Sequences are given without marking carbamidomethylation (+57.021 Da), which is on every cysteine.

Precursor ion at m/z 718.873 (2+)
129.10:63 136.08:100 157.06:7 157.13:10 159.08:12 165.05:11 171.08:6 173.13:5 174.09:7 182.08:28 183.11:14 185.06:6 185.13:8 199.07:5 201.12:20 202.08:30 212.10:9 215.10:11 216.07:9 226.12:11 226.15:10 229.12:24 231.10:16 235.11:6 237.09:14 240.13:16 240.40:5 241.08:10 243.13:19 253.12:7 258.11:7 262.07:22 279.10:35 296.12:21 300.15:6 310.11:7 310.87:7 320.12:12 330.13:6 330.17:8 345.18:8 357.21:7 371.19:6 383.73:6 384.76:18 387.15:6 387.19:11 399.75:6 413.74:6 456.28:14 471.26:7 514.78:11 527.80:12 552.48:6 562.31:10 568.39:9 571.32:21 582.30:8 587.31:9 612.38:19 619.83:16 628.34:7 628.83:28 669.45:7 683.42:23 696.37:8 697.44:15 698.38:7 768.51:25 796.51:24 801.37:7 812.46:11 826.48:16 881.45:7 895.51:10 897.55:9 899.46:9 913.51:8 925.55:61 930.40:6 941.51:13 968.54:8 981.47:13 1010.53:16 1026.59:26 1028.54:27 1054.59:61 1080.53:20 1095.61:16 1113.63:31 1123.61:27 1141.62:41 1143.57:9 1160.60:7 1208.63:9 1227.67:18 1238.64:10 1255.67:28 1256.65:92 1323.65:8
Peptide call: LDKVRALEESNY
Assignment confidence: 99%
Other contenders: none found
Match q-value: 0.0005; Protein: Keratin, type I cytoskeletal 10 (KRT10, P13645); Position in protein: 161-172; Organism: Homo sapiens
Fragment matches: 136.08 -> Imm-Y, 157.13 -> internal AL-CO, 174.09 -> internal SN-CO, 182.08 -> y1, 185.13 -> internal AL, 201.12 -> a2, 202.08 -> internal SN, 229.12 -> b2, 243.13 -> internal LE, 279.10 -> y2-NH3, 296.12 -> y2, 357.21 -> b3, 456.28 -> b4, 527.80 -> b9++, 562.31 -> b10-H2O++, 571.32 -> b10++, 612.38 -> b5, 619.83 -> b11-NH3++, 628.34 -> b11++, 683.42 -> b6, 768.51 -> a7, 796.51 -> b7, 897.55 -> a8, 925.55 -> b8, 981.47 -> y8, 1026.59 -> a9, 1054.59 -> b9, 1080.53 -> y9, 1113.63 -> a10, 1123.61 -> b10-H2O, 1141.62 -> b10, 1208.63 -> y10, 1227.67 -> a11, 1238.64 -> b11-NH3, 1255.67 -> b11, 1323.65 -> y11

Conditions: The sample is from Caenorhabditis elegans. Sample conditions: strain: syp-4::ha(ie29); gfp::cosa-1(meIs8); genotype: HA-tagged SYP-4, GFP-tagged COSA-1; material: meiotic nuclei from germline; time: young adult (48 hours after L1); medium: peptone-enriched nematode growth medium with E. coli OP50; treatment: bait: anti-HA antibody (SYP-4::HA); extract: anti-HA immunoprecipitation, in-gel digestion. Enzyme: chymotrypsin.